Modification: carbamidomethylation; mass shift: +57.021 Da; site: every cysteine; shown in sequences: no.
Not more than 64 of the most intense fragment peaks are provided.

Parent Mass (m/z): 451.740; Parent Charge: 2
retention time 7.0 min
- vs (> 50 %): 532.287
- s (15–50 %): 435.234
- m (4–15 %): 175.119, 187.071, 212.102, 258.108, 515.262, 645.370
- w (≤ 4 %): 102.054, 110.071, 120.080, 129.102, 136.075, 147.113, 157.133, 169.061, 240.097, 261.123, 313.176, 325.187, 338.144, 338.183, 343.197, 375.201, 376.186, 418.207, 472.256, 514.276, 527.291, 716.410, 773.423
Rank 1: EGALPPYR
Assignment confidence: almost certain
Other candidates: none close
Calculated mass: 901.4658 Da | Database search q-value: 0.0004 | Measured neutral mass: 901.465 Da | Order taken from the database: none
Ion assignments: y1 = 175.12, y2 = 338.18, y3 = 435.23, y4 = 532.29, y5 = 645.37, y6 = 716.41, y7 = 773.42, b2 = 187.07, b3 = 258.11, y3-NH3 = 418.21, y4-H2O = 514.28, y4-NH3 = 515.26, b2-H2O = 169.06, b3-H2O = 240.10, a1 = 102.05, int(PY) = 261.12, imm(Y) = 136.08

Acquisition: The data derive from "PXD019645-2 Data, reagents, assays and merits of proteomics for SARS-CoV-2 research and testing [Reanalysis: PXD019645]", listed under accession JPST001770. The peptides come from proteins digested with trypsin. Analysis was carried out on Orbitrap Fusion Lumos.